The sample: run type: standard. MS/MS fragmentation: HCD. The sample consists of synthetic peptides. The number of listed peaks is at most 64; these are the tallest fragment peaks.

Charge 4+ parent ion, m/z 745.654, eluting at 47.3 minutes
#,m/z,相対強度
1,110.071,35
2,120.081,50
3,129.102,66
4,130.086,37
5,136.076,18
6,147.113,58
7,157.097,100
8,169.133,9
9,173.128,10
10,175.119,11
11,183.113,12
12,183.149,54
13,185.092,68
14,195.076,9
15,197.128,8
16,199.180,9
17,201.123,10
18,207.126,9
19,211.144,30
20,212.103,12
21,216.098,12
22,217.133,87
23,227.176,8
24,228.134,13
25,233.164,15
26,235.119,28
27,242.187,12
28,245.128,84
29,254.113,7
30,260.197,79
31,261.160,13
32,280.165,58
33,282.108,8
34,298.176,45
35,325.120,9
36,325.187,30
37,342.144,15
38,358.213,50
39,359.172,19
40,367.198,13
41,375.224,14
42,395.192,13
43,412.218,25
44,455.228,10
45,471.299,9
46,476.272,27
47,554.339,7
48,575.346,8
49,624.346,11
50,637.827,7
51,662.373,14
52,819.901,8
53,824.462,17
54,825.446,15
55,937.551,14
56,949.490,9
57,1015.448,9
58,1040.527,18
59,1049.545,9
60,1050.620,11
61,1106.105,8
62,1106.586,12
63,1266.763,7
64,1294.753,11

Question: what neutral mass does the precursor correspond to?
A neutral mass of 2978.587 Da follows from (m/z − 1.00728) × 4.

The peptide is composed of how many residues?
The peptide has 26 residues.

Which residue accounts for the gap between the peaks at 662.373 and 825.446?
Between the peaks lies a gap of 163.073, matching tyrosine (Y), for which the residue mass is 163.063.

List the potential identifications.
1) SPLNPFLLTVPRIQEPHSQYSVTDLK, very high

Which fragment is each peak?
ion	m/z
immonium H	110.071
immonium F	120.081
y1-H2O	129.102
y1-NH3	130.086
immonium Y	136.076
y1	147.113
a2	157.097
int VP-CO	169.133
int TV-CO	173.128
int TV-H2O	183.113
int PL-CO	183.149
b2	185.092
int VP	197.128
int LL-CO	199.180
int TV	201.123
int PH-CO	207.126
int PL	211.144
int NP	212.103
int SQ	216.098
int PF-CO	217.133
int LL	227.176
int LN	228.134
int FL-CO	233.164
int PH	235.119
y2-H2O	242.187
int PF	245.128
y2	260.197
int FL	261.160
b3-H2O	280.165
b3	298.176
int PLN	325.187
int PFL	358.213
int NPF	359.172
y3	375.224
b4-NH3	395.192
b4	412.218
int PFLL	471.299
y4	476.272
y5	575.346
int PRIQE	624.346
y11++	637.827
y6	662.373
y7	825.446
y16++	949.490
y9	1040.527
y18++	1049.545
y19++	1106.105

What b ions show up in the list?
b2, b3 and b4.

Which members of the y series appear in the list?
y1, y2, y3, y4, y5, y6, y7, y9, y11, y16, y18 and y19.